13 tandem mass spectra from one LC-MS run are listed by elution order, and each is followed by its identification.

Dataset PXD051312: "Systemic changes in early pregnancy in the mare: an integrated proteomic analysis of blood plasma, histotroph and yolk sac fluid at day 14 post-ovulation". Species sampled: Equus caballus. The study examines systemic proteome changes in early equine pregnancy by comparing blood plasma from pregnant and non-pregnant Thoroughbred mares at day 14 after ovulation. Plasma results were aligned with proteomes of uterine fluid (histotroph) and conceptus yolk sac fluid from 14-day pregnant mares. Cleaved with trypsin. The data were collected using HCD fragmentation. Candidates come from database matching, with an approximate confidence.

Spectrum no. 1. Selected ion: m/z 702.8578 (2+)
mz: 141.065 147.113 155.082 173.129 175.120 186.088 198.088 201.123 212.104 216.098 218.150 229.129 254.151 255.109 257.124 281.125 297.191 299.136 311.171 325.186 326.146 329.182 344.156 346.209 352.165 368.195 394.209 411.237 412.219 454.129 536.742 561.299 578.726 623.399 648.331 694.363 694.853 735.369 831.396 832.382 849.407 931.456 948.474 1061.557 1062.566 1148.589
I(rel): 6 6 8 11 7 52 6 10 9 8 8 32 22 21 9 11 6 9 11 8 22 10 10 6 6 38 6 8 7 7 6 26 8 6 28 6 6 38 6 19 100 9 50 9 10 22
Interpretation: AGGASLVNSSGGTQAK 0.99
Theoretical neutral mass: 1403.7005 Da
Mass error: +0.4 ppm
Bonds covered: 11 of 15
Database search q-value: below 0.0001
Fragment annotation:
- y1, 147.11
- b3, 186.09
- int. GAS-H2O, 198.09
- y2-NH3, 201.12
- int. GAS, 216.10
- y2, 218.15
- a4, 229.13
- b4, 257.12
- b5-H2O, 326.15
- y3-NH3, 329.18
- b5, 344.16
- y3, 346.21
- y6, 561.30
- y7, 648.33
- y8, 735.37
- y9-H2O, 831.40
- y9-NH3, 832.38
- y9, 849.41
- y10-NH3, 931.46
- y10, 948.47
- y11, 1061.56
- y11 13C, 1062.57
- y12, 1148.59

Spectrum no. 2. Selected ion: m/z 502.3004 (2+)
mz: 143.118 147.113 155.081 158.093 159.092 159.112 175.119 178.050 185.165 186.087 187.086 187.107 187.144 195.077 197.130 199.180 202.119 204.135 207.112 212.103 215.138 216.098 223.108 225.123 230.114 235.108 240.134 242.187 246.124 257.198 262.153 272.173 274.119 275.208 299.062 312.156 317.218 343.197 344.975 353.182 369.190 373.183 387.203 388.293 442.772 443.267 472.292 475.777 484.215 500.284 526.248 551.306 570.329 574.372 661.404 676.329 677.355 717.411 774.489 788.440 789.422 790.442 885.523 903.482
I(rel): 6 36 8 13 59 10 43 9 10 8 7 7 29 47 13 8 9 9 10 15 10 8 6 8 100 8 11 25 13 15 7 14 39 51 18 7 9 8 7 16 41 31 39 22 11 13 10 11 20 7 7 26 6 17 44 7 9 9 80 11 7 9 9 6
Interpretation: TQLSWLKK 0.99
Theoretical neutral mass: 1002.5862 Da
Mass error: +0.0 ppm
Bonds covered: 6 of 7
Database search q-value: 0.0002
Fragment annotation:
- y1, 147.11
- imm W, 159.09
- a2, 202.12
- b2-H2O, 212.10
- b2, 230.11
- y2-H2O, 257.20
- y2, 275.21
- b3, 343.20
- int. LSW-H2O, 369.19
- int. LSW, 387.20
- y3, 388.29
- y7-H2O++, 442.77
- y7-NH3++, 443.27
- int. LSWL, 500.28
- y4, 574.37
- y5, 661.40
- y6, 774.49
- y7-NH3, 885.52

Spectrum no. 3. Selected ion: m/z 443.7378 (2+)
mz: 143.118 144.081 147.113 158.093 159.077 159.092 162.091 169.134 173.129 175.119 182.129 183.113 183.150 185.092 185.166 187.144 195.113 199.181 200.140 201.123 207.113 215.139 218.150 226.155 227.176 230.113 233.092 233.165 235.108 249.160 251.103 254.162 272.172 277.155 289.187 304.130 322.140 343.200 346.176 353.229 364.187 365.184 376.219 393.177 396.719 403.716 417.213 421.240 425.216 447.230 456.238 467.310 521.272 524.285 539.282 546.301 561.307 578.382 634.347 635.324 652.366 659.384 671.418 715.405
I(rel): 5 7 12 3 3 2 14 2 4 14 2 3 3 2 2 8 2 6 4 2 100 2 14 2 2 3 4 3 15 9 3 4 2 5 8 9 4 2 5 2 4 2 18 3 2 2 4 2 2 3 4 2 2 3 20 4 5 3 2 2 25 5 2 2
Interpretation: SFLYSAAK 0.99
Theoretical neutral mass: 885.4596 Da
Mass error: +1.6 ppm
Bonds covered: 6 of 7
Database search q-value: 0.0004
Fragment annotation:
- y1, 147.11
- int. SA, 159.08
- y2-H2O, 200.14
- y2-NH3, 201.12
- a2, 207.11
- y2, 218.15
- int. SAA, 230.11
- int. YS-H2O, 233.09
- b2, 235.11
- int. LY-CO, 249.16
- int. YS, 251.10
- int. LY, 277.16
- y3, 289.19
- int. YSA-H2O, 304.13
- int. YSA, 322.14
- int. LYS-H2O, 346.18
- int. LYS, 364.19
- y4, 376.22
- int. YSAA, 393.18
- y5-H2O, 521.27
- y5, 539.28
- y6, 652.37

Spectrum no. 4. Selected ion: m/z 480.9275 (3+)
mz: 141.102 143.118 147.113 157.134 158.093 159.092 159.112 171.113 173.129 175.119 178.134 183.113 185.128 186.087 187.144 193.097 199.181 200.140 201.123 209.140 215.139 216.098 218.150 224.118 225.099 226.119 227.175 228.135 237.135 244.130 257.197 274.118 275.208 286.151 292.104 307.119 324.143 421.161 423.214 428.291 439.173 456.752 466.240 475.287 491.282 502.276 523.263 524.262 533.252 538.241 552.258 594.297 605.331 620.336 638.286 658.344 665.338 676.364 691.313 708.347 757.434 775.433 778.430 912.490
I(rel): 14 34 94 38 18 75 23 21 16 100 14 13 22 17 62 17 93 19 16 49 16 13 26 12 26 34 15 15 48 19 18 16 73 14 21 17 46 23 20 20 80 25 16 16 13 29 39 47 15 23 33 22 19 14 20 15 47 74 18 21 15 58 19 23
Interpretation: SKAIGYLNAGYQR 0.90
Theoretical neutral mass: 1439.7521 Da
Mass error: +5.9 ppm
Bonds covered: 6 of 12
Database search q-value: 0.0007
Fragment annotation:
- y1-NH3, 158.09
- y1, 175.12
- y2-NH3, 286.15
- y3, 466.24
- y4, 523.26
- y5, 594.30
- b6, 620.34
- y6-NH3, 691.31
- y6, 708.35
Further peaks fit a co-eluting peptide: ILDWHVANTDKK, charge 3, m/z 480.59; its peaks: y1 147.11, b2 227.18, y2 275.21, y4 491.28, b5 665.34, y6 676.36, y7 775.43, y8 912.49

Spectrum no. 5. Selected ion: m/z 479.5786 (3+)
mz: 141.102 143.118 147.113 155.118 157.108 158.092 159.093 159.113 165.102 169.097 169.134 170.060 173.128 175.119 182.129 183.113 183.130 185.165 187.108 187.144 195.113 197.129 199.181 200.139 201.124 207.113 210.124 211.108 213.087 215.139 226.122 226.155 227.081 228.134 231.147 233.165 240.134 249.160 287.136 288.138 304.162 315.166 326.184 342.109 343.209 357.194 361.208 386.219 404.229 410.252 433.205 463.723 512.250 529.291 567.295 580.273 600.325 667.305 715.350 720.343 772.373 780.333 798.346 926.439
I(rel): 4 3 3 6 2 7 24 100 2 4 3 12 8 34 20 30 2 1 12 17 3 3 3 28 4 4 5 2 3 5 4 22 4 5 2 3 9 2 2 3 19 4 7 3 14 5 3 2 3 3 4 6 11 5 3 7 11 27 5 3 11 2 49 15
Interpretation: SVQVPKMSFEER 0.99
Theoretical neutral mass: 1435.7129 Da
Mass error: +0.7 ppm
Bonds covered: 10 of 11
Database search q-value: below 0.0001
Fragment annotation:
- y1-H2O, 157.11
- y1-NH3, 158.09
- a2, 159.11
- b2-H2O, 169.10
- int. VP-CO, 169.13
- y1, 175.12
- b2, 187.11
- int. VP, 197.13
- int. VQ-CO, 200.14
- int. PK, 226.16
- int. VQ, 228.13
- y2-NH3, 287.14
- y2, 304.16
- b3, 315.17
- int. PKM, 357.19
- y3, 433.21
- y7++, 463.72
- y8++, 512.25
- y4, 580.27
- y5, 667.31
- int. PKMSFE, 720.34
- y6-H2O, 780.33
- y6, 798.35
- y7, 926.44
Further peaks fit a co-eluting peptide: WGDAWPAR, charge 2, m/z 479.73; its peaks: y3 343.21, y4 529.29, y5 600.33, y6 715.35, y7 772.37

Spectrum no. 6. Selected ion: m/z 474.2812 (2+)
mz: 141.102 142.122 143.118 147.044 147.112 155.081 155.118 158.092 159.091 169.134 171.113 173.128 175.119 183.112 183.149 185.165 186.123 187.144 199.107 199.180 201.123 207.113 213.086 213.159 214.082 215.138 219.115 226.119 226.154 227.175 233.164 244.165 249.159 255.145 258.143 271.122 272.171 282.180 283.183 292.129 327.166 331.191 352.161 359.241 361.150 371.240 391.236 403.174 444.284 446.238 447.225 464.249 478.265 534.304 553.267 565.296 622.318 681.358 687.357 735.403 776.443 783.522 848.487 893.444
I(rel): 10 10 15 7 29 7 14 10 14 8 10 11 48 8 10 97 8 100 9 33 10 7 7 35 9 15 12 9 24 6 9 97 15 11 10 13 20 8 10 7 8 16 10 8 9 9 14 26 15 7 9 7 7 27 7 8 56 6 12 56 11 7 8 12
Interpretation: VLIGSSFPK 0.99
Theoretical neutral mass: 946.5488 Da
Mass error: -1.0 ppm
Bonds covered: 8 of 8
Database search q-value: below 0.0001
Fragment annotation:
- y1, 147.11
- a2, 185.17
- b2, 213.16
- y2-H2O, 226.15
- y2, 244.17
- int. IGS, 258.14
- y3, 391.24
- y4, 478.27
- y5, 565.30
- y6, 622.32
- y7, 735.40
- y8, 848.49

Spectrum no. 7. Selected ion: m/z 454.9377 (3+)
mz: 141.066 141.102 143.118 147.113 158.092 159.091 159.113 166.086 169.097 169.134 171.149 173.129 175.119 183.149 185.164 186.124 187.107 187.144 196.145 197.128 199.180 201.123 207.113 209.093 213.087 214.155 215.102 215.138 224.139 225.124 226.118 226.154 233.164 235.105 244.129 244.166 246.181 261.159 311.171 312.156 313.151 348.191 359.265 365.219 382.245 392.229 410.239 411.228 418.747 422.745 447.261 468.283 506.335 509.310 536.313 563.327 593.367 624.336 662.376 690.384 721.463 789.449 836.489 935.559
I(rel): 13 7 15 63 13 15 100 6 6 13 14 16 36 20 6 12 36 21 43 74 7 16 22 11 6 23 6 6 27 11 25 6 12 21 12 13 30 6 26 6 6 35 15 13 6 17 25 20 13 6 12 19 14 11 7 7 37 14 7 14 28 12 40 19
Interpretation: QLSVVDKSFLVK 0.99
Theoretical neutral mass: 1361.7919 Da
Mass error: -0.4 ppm
Bonds covered: 8 of 11
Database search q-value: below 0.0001
Fragment annotation:
- y1, 147.11
- a2, 214.16
- b2-H2O, 224.14
- b2-NH3, 225.12
- y2, 246.18
- b3-H2O, 311.17
- b3-NH3, 312.16
- int. SFL, 348.19
- y3, 359.27
- b4-H2O, 410.24
- b4-NH3, 411.23
- y7++, 418.75
- int. SFLV, 447.26
- y8++, 468.28
- y4, 506.34
- b5-H2O, 509.31
- y5, 593.37
- b6-H2O, 624.34
- y6, 721.46
- y7, 836.49
- y8, 935.56

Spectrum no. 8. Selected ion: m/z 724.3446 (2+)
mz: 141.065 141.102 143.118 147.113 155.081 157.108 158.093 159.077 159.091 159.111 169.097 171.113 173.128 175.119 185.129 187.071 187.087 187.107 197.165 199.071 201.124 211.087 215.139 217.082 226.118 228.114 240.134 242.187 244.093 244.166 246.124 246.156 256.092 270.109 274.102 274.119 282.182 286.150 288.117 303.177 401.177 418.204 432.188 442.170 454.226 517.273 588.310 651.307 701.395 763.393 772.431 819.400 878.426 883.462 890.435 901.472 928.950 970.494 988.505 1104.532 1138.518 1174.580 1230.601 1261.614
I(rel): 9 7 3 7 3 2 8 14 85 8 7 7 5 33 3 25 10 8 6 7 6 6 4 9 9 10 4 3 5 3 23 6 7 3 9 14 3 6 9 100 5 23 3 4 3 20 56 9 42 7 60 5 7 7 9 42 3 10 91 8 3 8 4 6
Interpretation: GESWSEALAVDGAR 0.99
Theoretical neutral mass: 1446.6739 Da
Mass error: +0.5 ppm
Bonds covered: 12 of 13
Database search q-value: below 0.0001
Fragment annotation:
- int. AV-CO, 143.12
- y1-H2O, 157.11
- y1-NH3, 158.09
- a2, 159.08
- imm W, 159.09
- int. AV, 171.11
- y1, 175.12
- int. AL, 185.13
- b2, 187.07
- int. ES-H2O, 199.07
- int. ES, 217.08
- int. DGA, 244.09
- int. SW-CO, 246.12
- y2, 246.16
- b3-H2O, 256.09
- int. SEA-H2O, 270.11
- b3, 274.10
- int. SW, 274.12
- y3-NH3, 286.15
- int. SEA, 288.12
- y3, 303.18
- y4-NH3, 401.18
- y4, 418.20
- b4-H2O, 442.17
- y5, 517.27
- y6, 588.31
- y7, 701.40
- y8, 772.43
- y9-H2O, 883.46
- y9, 901.47
- y10-H2O, 970.49
- y10, 988.51
- y11, 1174.58
- y12, 1261.61

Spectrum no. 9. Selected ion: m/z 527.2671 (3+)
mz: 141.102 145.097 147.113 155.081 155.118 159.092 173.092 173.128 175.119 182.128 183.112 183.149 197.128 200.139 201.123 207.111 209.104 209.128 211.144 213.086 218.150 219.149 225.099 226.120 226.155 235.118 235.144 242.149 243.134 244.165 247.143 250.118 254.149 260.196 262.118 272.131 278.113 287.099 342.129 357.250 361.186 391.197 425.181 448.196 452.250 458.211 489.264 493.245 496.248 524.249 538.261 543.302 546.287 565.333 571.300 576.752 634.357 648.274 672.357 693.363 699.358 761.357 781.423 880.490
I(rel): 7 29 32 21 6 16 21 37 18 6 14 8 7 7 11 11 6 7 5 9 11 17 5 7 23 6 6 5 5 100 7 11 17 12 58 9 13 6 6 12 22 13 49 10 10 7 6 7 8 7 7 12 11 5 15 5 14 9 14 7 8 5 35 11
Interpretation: RDWLQTSFGGGDLK 0.90
Theoretical neutral mass: 1578.7791 Da
Mass error: +0.3 ppm
Bonds covered: 9 of 13
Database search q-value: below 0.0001
Fragment annotation:
- y1, 147.11
- imm W, 159.09
- y2, 260.20
- b2, 272.13
- b3, 458.21
- y5, 489.26
- y10-H2O++, 496.25
- a4, 543.30
- y6, 546.29
- b4, 571.30
- y7, 693.36
- b5, 699.36
Further peaks fit a co-eluting peptide: ATVFNYLPK, charge 2, m/z 526.79; its peaks: b2 173.09, y2 244.17, y3 357.25, y5 634.36, y6 781.42, y7 880.49

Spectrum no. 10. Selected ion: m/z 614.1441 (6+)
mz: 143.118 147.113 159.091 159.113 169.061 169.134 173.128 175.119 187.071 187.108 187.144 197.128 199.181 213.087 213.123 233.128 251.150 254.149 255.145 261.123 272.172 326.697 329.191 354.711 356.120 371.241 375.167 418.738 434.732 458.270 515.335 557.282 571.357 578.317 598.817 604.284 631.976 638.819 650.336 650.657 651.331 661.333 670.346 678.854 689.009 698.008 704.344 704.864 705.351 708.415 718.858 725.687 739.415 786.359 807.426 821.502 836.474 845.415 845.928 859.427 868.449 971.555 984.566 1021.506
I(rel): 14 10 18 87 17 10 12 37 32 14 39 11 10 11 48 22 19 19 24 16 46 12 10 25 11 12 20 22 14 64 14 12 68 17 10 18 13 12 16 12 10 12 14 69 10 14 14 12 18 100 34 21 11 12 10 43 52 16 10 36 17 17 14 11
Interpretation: EGIPDARQATKTMQAHPYNTLGGSGNYLHLSVPR 0.90
Theoretical neutral mass: 3678.8325 Da
Mass error: -3.1 ppm
Bonds covered: 11 of 33
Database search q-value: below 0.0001
Fragment annotation:
- int. SV-CO, 159.11
- b2-H2O, 169.06
- int. VP-CO, 169.13
- y1, 175.12
- b2, 187.07
- int. SV, 187.11
- int. VP, 197.13
- int. PD, 213.09
- int. PY-CO, 233.13
- int. LH, 251.15
- y2-NH3, 255.15
- int. PY, 261.12
- y2, 272.17
- y6++, 354.71
- y3, 371.24
- int. PYN, 375.17
- y4, 458.27
- y5, 571.36
- y10++, 578.32
- y13-NH3++, 670.35
- y13++, 678.85
- y6, 708.42
- y7, 821.50
- b16-H2O++, 859.43
- y8, 984.57
- b10-H2O, 1021.51

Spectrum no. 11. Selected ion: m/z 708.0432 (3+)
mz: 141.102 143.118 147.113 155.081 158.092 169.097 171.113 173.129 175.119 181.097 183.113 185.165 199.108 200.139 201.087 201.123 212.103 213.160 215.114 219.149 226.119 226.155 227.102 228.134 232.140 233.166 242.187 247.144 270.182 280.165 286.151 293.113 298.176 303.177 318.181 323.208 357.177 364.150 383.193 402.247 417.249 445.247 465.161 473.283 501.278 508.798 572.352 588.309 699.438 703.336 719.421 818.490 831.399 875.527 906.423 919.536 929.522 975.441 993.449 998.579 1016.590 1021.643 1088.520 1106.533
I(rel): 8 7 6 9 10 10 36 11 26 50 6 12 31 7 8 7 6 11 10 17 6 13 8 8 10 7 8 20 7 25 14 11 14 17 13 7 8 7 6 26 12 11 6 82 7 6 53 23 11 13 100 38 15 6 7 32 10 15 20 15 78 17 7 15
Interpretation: IKAEYEGDSIPTVFVAVAGR 0.99
Theoretical neutral mass: 2121.1106 Da
Mass error: -1.3 ppm
Bonds covered: 13 of 19
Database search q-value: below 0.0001
Fragment annotation:
- int. VA-CO, 143.12
- y1-NH3, 158.09
- int. VA, 171.11
- int. SI-CO, 173.13
- y1, 175.12
- int. PT-H2O, 181.10
- int. SI-H2O, 183.11
- int. PT, 199.11
- int. KA, 200.14
- int. AE, 201.09
- int. SI, 201.12
- y2-NH3, 215.11
- int. VF-CO, 219.15
- int. VAG, 228.13
- y2, 232.14
- b2, 242.19
- int. VF, 247.14
- int. VAV, 270.18
- int. SIP-H2O, 280.17
- y3-NH3, 286.15
- int. EY, 293.11
- int. SIP, 298.18
- y3, 303.18
- int. FVA, 318.18
- int. AEY, 364.15
- y4, 402.25
- int. VFVA, 417.25
- int. PTVF, 445.25
- int. YEGD, 465.16
- y5, 473.28
- y10++, 508.80
- y6, 572.35
- b5-NH3, 588.31
- y7, 719.42
- y8, 818.49
- b8, 906.42
- y9, 919.54
- b9-H2O, 975.44
- b9, 993.45
- y10-H2O, 998.58
- y10, 1016.59
- b10-H2O, 1088.52
- b10, 1106.53

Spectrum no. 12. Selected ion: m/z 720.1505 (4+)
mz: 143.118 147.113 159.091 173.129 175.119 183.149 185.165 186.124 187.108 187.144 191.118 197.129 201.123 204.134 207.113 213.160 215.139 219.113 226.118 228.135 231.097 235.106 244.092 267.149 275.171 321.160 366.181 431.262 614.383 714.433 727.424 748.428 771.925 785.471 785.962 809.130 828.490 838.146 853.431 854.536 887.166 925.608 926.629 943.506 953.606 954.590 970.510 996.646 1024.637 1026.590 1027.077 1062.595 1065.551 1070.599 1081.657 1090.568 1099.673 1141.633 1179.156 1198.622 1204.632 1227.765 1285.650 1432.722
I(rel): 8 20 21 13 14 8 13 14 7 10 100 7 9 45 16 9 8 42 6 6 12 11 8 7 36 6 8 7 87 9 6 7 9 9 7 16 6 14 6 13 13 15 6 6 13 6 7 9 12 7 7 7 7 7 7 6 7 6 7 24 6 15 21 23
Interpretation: AFFSPFRIVNEGGIDPLLRGLFGVAGK 0.90
Theoretical neutral mass: 2876.5701 Da
Mass error: +1.0 ppm
Bonds covered: 11 of 26
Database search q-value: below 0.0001
Fragment annotation:
- y1, 147.11
- int. IV-CO, 185.17
- y2-H2O, 186.12
- y2-NH3, 187.11
- a2, 191.12
- y2, 204.13
- int. FS-CO, 207.11
- int. IV, 213.16
- b2, 219.11
- int. GGI, 228.14
- int. FS, 235.11
- int. NE, 244.09
- y3, 275.17
- b3, 366.18
- y5, 431.26
- y12++, 614.38
- int. PFRIVN, 727.42
- y8, 748.43
- y16++, 785.47
- y23+++, 809.13
- y24+++, 838.15
- b7, 853.43
- y25+++, 887.17
- b21-H2O++, 1141.63
- y12, 1227.77

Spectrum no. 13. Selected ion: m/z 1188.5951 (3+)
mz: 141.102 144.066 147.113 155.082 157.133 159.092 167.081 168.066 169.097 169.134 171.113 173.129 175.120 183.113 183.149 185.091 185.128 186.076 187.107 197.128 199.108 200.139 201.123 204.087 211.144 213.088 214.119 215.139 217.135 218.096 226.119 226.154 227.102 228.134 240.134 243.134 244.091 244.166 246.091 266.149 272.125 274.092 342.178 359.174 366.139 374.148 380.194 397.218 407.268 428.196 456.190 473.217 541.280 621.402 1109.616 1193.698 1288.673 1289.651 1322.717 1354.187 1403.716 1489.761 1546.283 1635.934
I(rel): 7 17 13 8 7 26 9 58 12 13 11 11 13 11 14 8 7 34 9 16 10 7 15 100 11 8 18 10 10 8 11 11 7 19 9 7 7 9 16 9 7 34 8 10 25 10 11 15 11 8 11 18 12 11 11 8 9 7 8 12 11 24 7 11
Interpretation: GAVNMIGDVMNEDAGYYKSLLESLRTDTIFLK 0.90
Theoretical neutral mass: 3562.7688 Da
Mass error: -1.5 ppm
Bonds covered: 14 of 31
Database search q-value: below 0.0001
Fragment annotation:
- y1, 147.11
- a3, 200.14
- b3, 228.13
- int. DAG, 244.09
- int. GDV, 272.13
- b4, 342.18
- int. NMI, 359.17
- y3, 407.27
- b5-NH3, 456.19
- b5, 473.22
- y5, 621.40
- y19++, 1109.62
- y10, 1193.70
- y22++, 1288.67
- y11, 1322.72
- y23++, 1354.19
- y24++, 1403.72
- y26++, 1489.76
- y27++, 1546.28
- y14, 1635.93